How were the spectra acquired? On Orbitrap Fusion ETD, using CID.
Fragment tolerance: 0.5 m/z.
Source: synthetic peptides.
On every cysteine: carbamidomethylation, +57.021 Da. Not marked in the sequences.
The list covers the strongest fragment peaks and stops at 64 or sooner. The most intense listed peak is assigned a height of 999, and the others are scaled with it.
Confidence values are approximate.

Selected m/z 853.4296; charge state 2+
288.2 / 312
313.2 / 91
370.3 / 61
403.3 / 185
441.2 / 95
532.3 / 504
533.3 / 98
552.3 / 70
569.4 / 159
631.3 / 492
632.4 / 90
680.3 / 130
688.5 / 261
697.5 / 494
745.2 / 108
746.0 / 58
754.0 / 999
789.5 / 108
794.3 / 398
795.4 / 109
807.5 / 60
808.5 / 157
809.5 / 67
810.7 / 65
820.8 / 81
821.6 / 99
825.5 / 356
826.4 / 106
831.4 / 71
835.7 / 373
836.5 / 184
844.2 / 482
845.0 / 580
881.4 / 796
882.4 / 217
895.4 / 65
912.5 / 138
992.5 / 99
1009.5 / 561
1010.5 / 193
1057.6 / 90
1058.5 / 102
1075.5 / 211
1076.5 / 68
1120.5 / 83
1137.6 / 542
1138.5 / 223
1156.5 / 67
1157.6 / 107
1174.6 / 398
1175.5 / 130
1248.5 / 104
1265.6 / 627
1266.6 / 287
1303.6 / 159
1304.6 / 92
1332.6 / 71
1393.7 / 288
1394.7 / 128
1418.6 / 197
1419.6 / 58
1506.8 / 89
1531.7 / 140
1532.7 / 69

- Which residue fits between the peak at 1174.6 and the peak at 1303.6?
  They sit 129.0 apart, and that matches glutamate (E) (residue mass 129.0).

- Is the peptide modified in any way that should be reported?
  No, there is none to report.

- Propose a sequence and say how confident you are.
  {"AQIQQQQSYVEDLR": "very strong, 99%"}

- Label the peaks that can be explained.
  * 288.2 = y2
* 403.3 = y3
* 532.3 = y4
* 631.3 = y5
* 794.3 = y6
* 881.4 = y7
* 1009.5 = y8
* 1137.6 = y9
* 1265.6 = y10
* 1393.7 = y11
* 1506.8 = y12
* 754.0 = y12^2
* 313.2 = b3
* 441.2 = b4
* 569.4 = b5
* 825.5 = b7
* 912.5 = b8
* 1075.5 = b9
* 1174.6 = b10
* 1303.6 = b11
* 1418.6 = b12
* 1531.7 = b13
* 992.5 = y8-NH3
* 1120.5 = y9-NH3
* 1248.5 = y10-NH3
* 688.5 = y11-H2O^2
* 552.3 = b5-NH3
* 680.3 = b6-NH3
* 807.5 = b7-H2O
* 808.5 = b7-NH3
* 895.4 = b8-NH3
* 1057.6 = b9-H2O
* 1058.5 = b9-NH3
* 1156.5 = b10-H2O
* 1157.6 = b10-NH3
* 697.5 = b6 or y11^2
* 844.2 = prec-H2O^2
* 533.3 = y4 iso1
* 632.4 = y5 iso1
* 795.4 = y6 iso1
* 809.5 = b7-NH3 iso1
* 826.4 = b7 iso1
* 882.4 = y7 iso1
* 1010.5 = y8 iso1
* 1076.5 = b9 iso1
* 1138.5 = y9 iso1
* 1175.5 = b10 iso1
* 1266.6 = y10 iso1
* 1304.6 = b11 iso1
* 1394.7 = y11 iso1
* 1419.6 = b12 iso1
* 1532.7 = b13 iso1

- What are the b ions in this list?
  b3, b4, b5, b7, b8, b9, b10, b11, b12 and b13.